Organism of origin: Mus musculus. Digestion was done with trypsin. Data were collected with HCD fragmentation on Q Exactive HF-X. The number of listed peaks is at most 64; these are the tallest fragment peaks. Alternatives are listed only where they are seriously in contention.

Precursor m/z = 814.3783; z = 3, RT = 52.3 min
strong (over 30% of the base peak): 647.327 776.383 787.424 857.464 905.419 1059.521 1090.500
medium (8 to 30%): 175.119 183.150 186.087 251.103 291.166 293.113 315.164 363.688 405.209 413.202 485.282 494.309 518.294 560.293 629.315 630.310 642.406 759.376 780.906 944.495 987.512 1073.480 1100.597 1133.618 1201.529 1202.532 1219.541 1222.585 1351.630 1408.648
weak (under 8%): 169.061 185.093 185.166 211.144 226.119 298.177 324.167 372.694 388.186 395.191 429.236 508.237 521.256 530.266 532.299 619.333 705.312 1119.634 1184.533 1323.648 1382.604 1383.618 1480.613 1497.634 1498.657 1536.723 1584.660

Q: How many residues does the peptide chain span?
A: Residues: 21.

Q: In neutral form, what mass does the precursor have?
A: Neutral mass = 3 × (m/z − 1.00728) = 2440.113 Da.

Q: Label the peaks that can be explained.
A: 291.166 (y3 +GSK); 405.209 (y4 +N); 518.294 (y5 +L); 776.383 (y7 +EE); 905.419 (y8 +E); 1090.500 (y10 +GQ); 1219.541 (y11 +E); 1382.604 (y12 +Y); 1497.634 (y13 +D); 1584.660 (y14 +S); 560.293 (b4); 647.327 (b5 +S); 324.167 (b5++); 372.694 (b6++ +P); 857.464 (b7 +L); 429.236 (b7++); 944.495 (b8 +S); 1059.521 (b9 +D); 530.266 (b9++); 1222.585 (b10 +Y); 1351.630 (b11 +E); 1408.648 (b12 +G); 1536.723 (b13 +Q); 388.186 (y4-NH3); 508.237 (y9-H2O++); 1073.480 (y10-NH3); 1201.529 (y11-H2O); 1480.613 (y13-NH3); 629.315 (b5-H2O); 315.164 (b5-H2O++); 363.688 (b6-H2O++); 521.256 (b9-H2O++); 532.299 (a4); 619.333 (a5); 183.150 (internal PL-CO); 185.093 (internal SP); 186.087 (internal GQ); 211.144 (internal PL); 293.113 (internal YE); 298.177 (internal SPL); 413.202 (internal PLSD); 705.312 (internal PLSDYE); 1202.532 (y11-H2O iso1); 1383.618 (y12 iso1)

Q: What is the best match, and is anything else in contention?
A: RQQFSPLSDYEGQEEELNGSK
Confidence in the match: confident

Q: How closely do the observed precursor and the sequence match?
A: The expected m/z is 814.3787, making the error -0.5 ppm.

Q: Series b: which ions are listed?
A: b4, b5, b6, b7, b8, b9, b10, b11, b12 and b13.

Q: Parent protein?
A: Protein TASOR (Tasor, Q69ZR9), residues 624 to 644.

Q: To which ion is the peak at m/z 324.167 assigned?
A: m/z 324.167 is due to b5++, that is, the first 5 residues (RQQFS), charge 2+.